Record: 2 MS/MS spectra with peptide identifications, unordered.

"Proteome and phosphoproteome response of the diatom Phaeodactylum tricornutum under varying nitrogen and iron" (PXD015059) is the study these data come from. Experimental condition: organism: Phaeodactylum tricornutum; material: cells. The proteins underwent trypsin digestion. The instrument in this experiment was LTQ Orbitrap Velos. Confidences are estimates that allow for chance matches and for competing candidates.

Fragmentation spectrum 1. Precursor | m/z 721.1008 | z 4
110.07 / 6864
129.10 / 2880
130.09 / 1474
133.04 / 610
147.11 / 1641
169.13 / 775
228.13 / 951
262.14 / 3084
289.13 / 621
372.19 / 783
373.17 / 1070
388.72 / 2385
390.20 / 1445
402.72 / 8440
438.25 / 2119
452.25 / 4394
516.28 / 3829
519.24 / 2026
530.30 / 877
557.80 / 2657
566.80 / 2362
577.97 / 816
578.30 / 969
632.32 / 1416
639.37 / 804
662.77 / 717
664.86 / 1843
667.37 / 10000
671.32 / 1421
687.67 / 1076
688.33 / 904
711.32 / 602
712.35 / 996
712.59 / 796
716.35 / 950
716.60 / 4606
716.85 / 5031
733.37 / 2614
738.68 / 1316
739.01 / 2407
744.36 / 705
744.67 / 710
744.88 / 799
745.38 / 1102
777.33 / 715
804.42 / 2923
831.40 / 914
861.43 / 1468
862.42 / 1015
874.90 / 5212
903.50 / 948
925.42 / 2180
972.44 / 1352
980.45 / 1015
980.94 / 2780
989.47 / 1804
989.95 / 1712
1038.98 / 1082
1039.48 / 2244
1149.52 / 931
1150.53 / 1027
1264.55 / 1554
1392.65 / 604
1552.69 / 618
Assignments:
147.11,y1 +K
262.14,y2 +D
390.20,y3 +Q
519.24,y4 +E
632.32,y5 +L
733.37,y6 +T
861.43,y7 +Q
1149.52,y9 +C[+57.0215]Q
1264.55,y10 +D
1392.65,y11 +K
1552.69,y12 +C[+57.0215]
874.90,y14^2 +PV
925.42,y15^2 +T
989.47,y16^2 +Q
1038.98,y17^2 +V
738.68,y18^3 +H
530.30,b4
667.37,b5 +H
804.42,b6 +H
402.72,b6^2
903.50,b7 +V
452.25,b7^2
516.28,b8^2 +Q
566.80,b9^2 +T
664.86,b11^2 +PV
744.88,b12^2 +C[+57.0215]
577.97,b14^3 +KD
129.10,y1-H2O
130.09,y1-NH3
372.19,y3-H2O
373.17,y3-NH3
980.45,y16-H2O^2
980.94,y16-NH3^2
557.80,b9-H2O^2
639.37,a5
716.35,parent-H2O^4
716.60,parent-NH3^4
228.13,int VQ
289.13,int C[+57.0215]K
110.07,imm. H
133.04,imm. C(cam)
578.30,b14^3 isotope
716.85,parent-NH3^4 isotope
739.01,y18^3 isotope
745.38,b12^2 isotope
1039.48,y17^2 isotope
1150.53,y9 isotope
Proposed peptide: RPYIHHVQTPVC[+57.0215]KDC[+57.0215]QQTLEQDK with an M+1 precursor
Conf.: 99%
Other candidates: none
Residues the ladder does not order: R1-I4, P10-V11, C15-Q16

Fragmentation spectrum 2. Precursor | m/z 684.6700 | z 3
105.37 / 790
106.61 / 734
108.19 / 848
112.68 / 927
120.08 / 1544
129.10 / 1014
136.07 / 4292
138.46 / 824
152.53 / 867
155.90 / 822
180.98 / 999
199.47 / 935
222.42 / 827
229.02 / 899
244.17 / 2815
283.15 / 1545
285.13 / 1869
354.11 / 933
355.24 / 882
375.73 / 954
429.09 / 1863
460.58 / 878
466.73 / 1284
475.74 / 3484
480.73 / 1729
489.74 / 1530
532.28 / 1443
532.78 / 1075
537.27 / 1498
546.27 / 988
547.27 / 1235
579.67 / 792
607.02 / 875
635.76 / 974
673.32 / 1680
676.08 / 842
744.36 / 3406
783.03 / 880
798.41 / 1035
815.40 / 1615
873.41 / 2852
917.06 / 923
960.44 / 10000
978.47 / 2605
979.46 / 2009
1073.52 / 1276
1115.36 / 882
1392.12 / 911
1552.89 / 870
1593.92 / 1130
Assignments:
244.17,y2 +PK
673.32,y5 +NWE
744.36,y6 +A
873.41,y7 +E
960.44,y8 +S
480.73,y8^2
1073.52,y9 +L
537.27,y9^2
285.13,b2 +FH
815.40,b7
978.47,b8 +Y
489.74,b8^2
546.27,b9^2 +L
129.10,y1-H2O
120.08,imm. F
136.07,imm. Y
Proposed peptide: FHKVDSTYLSEANWEPK with an M+1 precursor
Conf.: 99%
Other candidates: none
Residues the ladder does not order: F1-H2, K3-T7, N13-E15, P16-K17